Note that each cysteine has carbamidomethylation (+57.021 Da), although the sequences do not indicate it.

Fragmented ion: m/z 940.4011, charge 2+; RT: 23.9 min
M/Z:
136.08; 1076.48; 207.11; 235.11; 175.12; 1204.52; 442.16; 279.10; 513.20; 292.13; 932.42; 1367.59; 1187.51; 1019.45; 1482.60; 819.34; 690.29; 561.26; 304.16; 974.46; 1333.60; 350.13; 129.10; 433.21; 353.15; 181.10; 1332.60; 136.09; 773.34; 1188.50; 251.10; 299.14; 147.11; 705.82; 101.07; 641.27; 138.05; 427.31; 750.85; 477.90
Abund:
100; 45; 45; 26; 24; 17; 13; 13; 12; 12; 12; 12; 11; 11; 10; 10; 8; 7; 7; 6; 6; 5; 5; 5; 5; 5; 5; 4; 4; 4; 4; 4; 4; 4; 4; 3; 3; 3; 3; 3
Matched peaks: 101.07 -> Imm-Q, 136.08 -> Imm-Y, 175.12 -> y1, 207.11 -> a2, 235.11 -> b2, 251.10 -> internal YD-CO, 279.10 -> internal YD, 292.13 -> internal YQ, 304.16 -> y2, 433.21 -> y3, 442.16 -> internal YYD, 513.20 -> b4, 561.26 -> y4, 819.34 -> y6, 932.42 -> y7, 1019.45 -> y8, 1076.48 -> y9, 1187.51 -> y10-NH3, 1204.52 -> y10, 1367.59 -> y11
Best match: AYYDYQGSLEEQEER, near certain
Modified residues: none; Calculated mass: 1878.7908 Da; Bond coverage: 11 of 14; Species: Homo sapiens; Neutral mass: 1878.788 Da; Residues the ladder does not order: A1-Y2, Y3-D4

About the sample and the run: The biological source of the sample is Homo sapiens. Brain homogenized in SDS buffer, ultracentrifuged; pellet solubilized in formic acid; reduced, alkylated, trypsin digested; ERLIC (amine column) fractionation into ~26 fractions; nano C18 LC on Q Exactive, data-dependent HCD top10. Sample details: run type: fraction series; material: post-mortem brain tissue; clinical group: dementia; fraction: ERLIC fraction 14. MS/MS fragmentation: HCD.